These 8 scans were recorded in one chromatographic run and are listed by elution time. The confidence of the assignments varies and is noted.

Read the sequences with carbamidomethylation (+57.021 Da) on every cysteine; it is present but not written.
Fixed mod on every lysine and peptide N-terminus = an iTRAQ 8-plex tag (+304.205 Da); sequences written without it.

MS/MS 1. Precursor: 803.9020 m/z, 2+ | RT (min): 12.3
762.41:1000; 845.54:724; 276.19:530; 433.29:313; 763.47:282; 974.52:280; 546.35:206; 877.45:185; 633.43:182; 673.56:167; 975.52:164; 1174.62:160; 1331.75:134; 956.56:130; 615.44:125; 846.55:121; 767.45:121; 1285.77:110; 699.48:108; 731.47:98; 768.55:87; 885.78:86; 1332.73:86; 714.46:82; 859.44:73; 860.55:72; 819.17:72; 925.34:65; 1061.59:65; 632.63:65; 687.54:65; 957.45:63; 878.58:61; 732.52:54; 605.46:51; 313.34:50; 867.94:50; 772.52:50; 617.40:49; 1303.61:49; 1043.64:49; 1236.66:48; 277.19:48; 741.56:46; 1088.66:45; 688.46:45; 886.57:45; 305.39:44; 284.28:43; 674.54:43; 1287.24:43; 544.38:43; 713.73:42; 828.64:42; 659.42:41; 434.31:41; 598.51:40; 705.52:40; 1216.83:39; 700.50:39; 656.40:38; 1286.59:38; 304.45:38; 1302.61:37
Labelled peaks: 276.19 -> y2, 705.52 -> y6, 762.41 -> y7, 877.45 -> y8, 974.52 -> y9, 1061.59 -> y10, 1174.62 -> y11, 433.29 -> b1, 546.35 -> b2, 633.43 -> b3, 845.54 -> b5, 1331.75 -> b10, 859.44 -> y8-H2O, 956.56 -> y9-H2O, 615.44 -> b3-H2O, 828.64 -> b5-NH3, 605.46 -> a3, 434.31 -> b1 13C, 763.47 -> y7 13C, 846.55 -> b5 13C, 878.58 -> y8 13C, 975.52 -> y9 13C, 1332.73 -> b10 13C
Call: QLSPN(+0.98)GGQEDTR
Certainty: secure, 99%

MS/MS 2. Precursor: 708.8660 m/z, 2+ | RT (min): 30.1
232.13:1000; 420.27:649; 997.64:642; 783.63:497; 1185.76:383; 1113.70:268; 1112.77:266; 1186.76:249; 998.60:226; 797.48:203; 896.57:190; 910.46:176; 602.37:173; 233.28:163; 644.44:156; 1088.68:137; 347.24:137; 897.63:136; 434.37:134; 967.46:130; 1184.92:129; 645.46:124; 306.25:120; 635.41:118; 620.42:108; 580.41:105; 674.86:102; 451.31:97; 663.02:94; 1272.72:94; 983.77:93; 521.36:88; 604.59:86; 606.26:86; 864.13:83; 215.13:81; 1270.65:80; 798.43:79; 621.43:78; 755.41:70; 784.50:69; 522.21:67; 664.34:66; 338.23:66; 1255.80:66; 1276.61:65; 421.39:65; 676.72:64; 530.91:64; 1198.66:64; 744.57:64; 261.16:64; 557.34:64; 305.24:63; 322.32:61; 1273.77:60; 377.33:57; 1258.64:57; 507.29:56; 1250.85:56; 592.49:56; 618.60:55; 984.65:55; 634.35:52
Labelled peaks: 232.13 -> y2, 347.24 -> y3, 434.37 -> y4, 521.36 -> y5, 261.16 -> y5++, 634.35 -> y6, 797.48 -> y7, 910.46 -> y8, 997.64 -> y9, 420.27 -> b1, 507.29 -> b2, 620.42 -> b3, 783.63 -> b4, 896.57 -> b5, 983.77 -> b6, 1185.76 -> b8, 215.13 -> y2-NH3, 602.37 -> b3-H2O, 592.49 -> a3, 755.41 -> a4, 421.39 -> b1 13C, 784.50 -> b4 13C, 798.43 -> y7 13C, 897.63 -> b5 13C, 984.65 -> b6 13C, 998.60 -> y9 13C, 1186.76 -> b8 13C
Call: DSLYISSN(+0.98)GR
Certainty: secure, 99%

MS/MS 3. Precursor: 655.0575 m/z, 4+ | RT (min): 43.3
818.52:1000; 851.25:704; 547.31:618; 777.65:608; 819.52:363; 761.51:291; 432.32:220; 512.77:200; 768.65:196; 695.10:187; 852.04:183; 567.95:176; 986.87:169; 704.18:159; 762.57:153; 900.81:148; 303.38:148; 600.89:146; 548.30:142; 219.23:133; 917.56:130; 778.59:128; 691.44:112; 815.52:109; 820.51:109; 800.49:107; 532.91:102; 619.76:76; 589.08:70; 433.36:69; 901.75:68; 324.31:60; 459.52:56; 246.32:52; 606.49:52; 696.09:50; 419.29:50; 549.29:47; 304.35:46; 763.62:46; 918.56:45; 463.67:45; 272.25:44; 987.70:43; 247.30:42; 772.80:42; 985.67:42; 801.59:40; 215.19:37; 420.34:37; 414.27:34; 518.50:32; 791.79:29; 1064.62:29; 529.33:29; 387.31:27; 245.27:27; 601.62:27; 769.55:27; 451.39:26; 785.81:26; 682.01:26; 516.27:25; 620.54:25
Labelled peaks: 246.32 -> y2, 303.38 -> y3, 432.32 -> y4, 547.31 -> y5, 761.51 -> y7, 818.52 -> y8, 917.56 -> y9, 1064.62 -> y10, 532.91 -> y10++, 606.49 -> y11++, 704.18 -> b10++, 777.65 -> b11++, 851.25 -> b12++, 900.81 -> b13++, 986.87 -> b15++, 529.33 -> y5-H2O, 800.49 -> y8-H2O, 695.10 -> b10-H2O++, 768.65 -> b11-H2O++, 433.36 -> y4 13C, 548.30 -> y5 13C, 762.57 -> y7 13C, 801.59 -> y8-H2O 13C, 819.52 -> y8 13C, 918.56 -> y9 13C
Call: N(+0.98)GYHGDLNETFFVGDVDEGAR
Certainty: uncertain, 60%
Could also be: NGYHGDLN(+0.98)ETFFVGDVDEGAR (outside chance, 25%)

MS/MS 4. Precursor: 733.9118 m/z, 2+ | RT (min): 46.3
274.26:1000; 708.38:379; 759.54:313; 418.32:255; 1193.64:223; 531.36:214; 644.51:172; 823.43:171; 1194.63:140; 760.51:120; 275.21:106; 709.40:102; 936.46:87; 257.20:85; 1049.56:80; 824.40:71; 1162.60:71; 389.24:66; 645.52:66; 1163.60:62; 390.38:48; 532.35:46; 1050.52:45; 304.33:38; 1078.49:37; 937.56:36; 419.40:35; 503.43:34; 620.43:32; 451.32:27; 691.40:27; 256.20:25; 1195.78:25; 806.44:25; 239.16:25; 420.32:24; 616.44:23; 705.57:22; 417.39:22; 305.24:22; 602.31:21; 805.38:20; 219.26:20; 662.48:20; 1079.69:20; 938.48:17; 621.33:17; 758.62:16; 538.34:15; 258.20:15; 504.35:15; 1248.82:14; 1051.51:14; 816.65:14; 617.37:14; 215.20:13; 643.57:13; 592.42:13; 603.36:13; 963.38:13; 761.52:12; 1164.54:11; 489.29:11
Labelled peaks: 274.26 -> y2, 389.24 -> y3, 708.38 -> y6, 823.43 -> y7, 936.46 -> y8, 1049.56 -> y9, 418.32 -> b1, 531.36 -> b2, 644.51 -> b3, 759.54 -> b4, 1078.49 -> b7, 1193.64 -> b8, 256.20 -> y2-H2O, 257.20 -> y2-NH3, 691.40 -> y6-NH3, 805.38 -> y7-H2O, 806.44 -> y7-NH3, 503.43 -> a2, 616.44 -> a3, 419.40 -> b1 13C, 532.35 -> b2 13C, 645.52 -> b3 13C, 709.40 -> y6 13C, 760.51 -> b4 13C, 824.40 -> y7 13C, 937.56 -> y8 13C, 1050.52 -> y9 13C, 1079.69 -> b7 13C, 1194.63 -> b8 13C
Call: LLLN(+0.98)GFDDVR
Certainty: secure, 99%

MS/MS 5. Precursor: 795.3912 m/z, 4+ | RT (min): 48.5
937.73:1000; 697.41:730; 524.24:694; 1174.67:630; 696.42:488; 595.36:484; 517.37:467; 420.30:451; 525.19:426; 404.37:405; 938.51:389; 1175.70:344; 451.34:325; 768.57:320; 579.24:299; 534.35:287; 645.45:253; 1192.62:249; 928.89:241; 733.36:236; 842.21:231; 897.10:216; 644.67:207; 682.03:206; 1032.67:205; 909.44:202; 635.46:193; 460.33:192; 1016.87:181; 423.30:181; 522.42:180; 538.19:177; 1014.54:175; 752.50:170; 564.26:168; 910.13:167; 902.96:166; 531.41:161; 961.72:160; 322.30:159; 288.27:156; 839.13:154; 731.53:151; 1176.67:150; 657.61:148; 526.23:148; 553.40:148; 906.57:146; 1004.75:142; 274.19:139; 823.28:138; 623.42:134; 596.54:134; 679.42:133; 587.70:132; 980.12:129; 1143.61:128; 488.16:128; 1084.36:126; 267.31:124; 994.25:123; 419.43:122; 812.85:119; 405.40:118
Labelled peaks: 322.30 -> y2, 423.30 -> y3, 524.24 -> y4, 595.36 -> y5, 696.42 -> y6, 1143.61 -> y9, 937.73 -> y17++, 994.25 -> y18++, 404.37 -> b1, 517.37 -> b2, 645.45 -> b3, 1192.62 -> b8, 1174.67 -> b8-H2O, 839.13 -> b14-H2O++, 405.40 -> b1 13C, 596.54 -> y5 13C, 1175.70 -> b8-H2O 13C
Call: VLQEDDTSLGSSSADLLQW(+31.99)TTATTM(+15.99)R
Certainty: outside chance, 35%

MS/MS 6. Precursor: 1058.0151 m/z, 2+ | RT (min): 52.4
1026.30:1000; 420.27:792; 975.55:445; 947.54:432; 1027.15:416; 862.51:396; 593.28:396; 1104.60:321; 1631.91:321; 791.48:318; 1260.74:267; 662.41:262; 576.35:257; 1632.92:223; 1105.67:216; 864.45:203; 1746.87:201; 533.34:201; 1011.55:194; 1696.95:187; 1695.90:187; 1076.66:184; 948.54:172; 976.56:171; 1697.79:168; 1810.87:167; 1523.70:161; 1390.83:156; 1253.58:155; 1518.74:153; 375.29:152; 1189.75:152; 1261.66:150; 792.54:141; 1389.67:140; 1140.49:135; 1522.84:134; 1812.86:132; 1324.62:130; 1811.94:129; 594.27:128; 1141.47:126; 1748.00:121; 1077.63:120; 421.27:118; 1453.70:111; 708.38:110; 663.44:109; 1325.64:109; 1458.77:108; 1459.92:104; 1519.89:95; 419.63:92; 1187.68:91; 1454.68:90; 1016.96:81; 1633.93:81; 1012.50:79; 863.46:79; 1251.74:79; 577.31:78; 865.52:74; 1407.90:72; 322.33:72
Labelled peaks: 375.29 -> y3, 593.28 -> y4, 708.38 -> y5, 864.45 -> y7, 1011.55 -> y8, 1140.49 -> y9, 1253.58 -> y10, 1324.62 -> y11, 1453.70 -> y12, 1695.90 -> y14, 420.27 -> b1, 533.34 -> b2, 662.41 -> b3, 791.48 -> b4, 862.51 -> b5, 975.55 -> b6, 1104.60 -> b7, 1251.74 -> b8, 1407.90 -> b10, 1522.84 -> b11, 576.35 -> y4-NH3, 1389.67 -> b10-H2O, 947.54 -> a6, 421.27 -> b1 13C, 577.31 -> y4-NH3 13C, 594.27 -> y4 13C, 663.44 -> b3 13C, 792.54 -> b4 13C, 863.46 -> b5 13C, 865.52 -> y7 13C, 976.56 -> b6 13C, 1012.50 -> y8 13C, 1105.67 -> b7 13C, 1325.64 -> y11 13C, 1454.68 -> y12 13C, 1696.95 -> y14 13C
Call: DLEEALEM(+15.99)GVDW(+31.99)SLR
Certainty: probable, 90%

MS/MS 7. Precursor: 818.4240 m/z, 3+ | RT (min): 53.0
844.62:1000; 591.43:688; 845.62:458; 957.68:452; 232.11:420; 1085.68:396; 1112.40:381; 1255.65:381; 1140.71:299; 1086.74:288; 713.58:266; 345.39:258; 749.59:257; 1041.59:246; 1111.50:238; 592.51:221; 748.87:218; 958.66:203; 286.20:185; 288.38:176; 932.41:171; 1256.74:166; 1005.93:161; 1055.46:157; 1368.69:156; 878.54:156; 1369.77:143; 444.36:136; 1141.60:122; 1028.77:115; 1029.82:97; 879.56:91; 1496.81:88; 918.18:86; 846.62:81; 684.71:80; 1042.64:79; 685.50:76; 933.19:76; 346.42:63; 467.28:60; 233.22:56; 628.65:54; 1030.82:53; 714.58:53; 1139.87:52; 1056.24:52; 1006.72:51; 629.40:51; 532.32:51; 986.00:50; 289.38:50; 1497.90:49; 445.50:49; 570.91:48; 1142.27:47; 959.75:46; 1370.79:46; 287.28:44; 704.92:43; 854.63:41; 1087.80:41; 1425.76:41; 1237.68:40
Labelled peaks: 232.11 -> y2, 345.39 -> y3, 444.36 -> y4, 591.43 -> y5, 844.62 -> y8, 957.68 -> y9, 1028.77 -> y10, 1085.68 -> y11, 878.54 -> b5, 1041.59 -> b6, 1140.71 -> b7, 1255.65 -> b8, 1368.69 -> b9, 1425.76 -> b10, 713.58 -> b10++, 1496.81 -> b11, 748.87 -> b11++, 932.41 -> b15++, 1005.93 -> b16++, 1055.46 -> b17++, 1111.50 -> b18++, 1237.68 -> b8-H2O, 445.50 -> y4 13C, 592.51 -> y5 13C, 845.62 -> y8 13C, 879.56 -> b5 13C, 958.66 -> y9 13C, 1042.64 -> b6 13C, 1086.74 -> y11 13C, 1141.60 -> b7 13C, 1256.74 -> b8 13C, 1369.77 -> b9 13C, 1497.90 -> b11 13C
Call: EEADEYVDIGALN(-17.03)GVFVLGR
Certainty: favoured, 70%

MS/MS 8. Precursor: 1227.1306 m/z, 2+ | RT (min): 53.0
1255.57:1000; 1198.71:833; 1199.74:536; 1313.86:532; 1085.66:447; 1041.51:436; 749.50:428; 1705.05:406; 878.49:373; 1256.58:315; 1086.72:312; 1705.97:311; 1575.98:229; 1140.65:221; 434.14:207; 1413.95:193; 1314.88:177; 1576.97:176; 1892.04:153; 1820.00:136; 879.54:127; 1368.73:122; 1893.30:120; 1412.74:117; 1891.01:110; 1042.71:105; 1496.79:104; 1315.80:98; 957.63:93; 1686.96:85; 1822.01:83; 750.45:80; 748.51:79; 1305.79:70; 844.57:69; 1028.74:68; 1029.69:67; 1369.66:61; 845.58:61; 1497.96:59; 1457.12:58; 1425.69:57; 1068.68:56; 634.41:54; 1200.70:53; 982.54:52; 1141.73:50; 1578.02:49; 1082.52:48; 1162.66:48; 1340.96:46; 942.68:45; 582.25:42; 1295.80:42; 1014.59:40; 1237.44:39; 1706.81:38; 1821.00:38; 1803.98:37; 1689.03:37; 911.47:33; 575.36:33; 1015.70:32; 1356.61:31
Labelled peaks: 844.57 -> y8, 957.63 -> y9, 1028.74 -> y10, 1085.66 -> y11, 1198.71 -> y12, 1313.86 -> y13, 1412.74 -> y14, 1575.98 -> y15, 1705.05 -> y16, 1820.00 -> y17, 1891.01 -> y18, 434.14 -> b1, 634.41 -> b3, 749.50 -> b4, 878.49 -> b5, 1041.51 -> b6, 1140.65 -> b7, 1255.57 -> b8, 1368.73 -> b9, 1425.69 -> b10, 1496.79 -> b11, 1068.68 -> y11-NH3, 1295.80 -> y13-H2O, 1686.96 -> y16-H2O, 1237.44 -> b8-H2O, 1689.03 -> b13-H2O, 750.45 -> b4 13C, 879.54 -> b5 13C, 1042.71 -> b6 13C, 1086.72 -> y11 13C, 1141.73 -> b7 13C, 1199.74 -> y12 13C, 1256.58 -> b8 13C, 1314.88 -> y13 13C, 1369.66 -> b9 13C, 1497.96 -> b11 13C, 1576.97 -> y15 13C, 1705.97 -> y16 13C, 1821.00 -> y17 13C, 1892.04 -> y18 13C
Call: EEADEYVDIGALN(-17.03)GVFVLGR
Certainty: favoured, 70%

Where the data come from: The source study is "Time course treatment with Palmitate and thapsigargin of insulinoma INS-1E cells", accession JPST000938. The sample was taken from Rattus rattus. Sample conditions: material: INS-1E insulinoma cells; strain: INS-1E. For digestion, trypsin was used. Data were collected with CID fragmentation on LTQ Orbitrap Velos. MS2 resolution: low (0.5 m/z tolerance).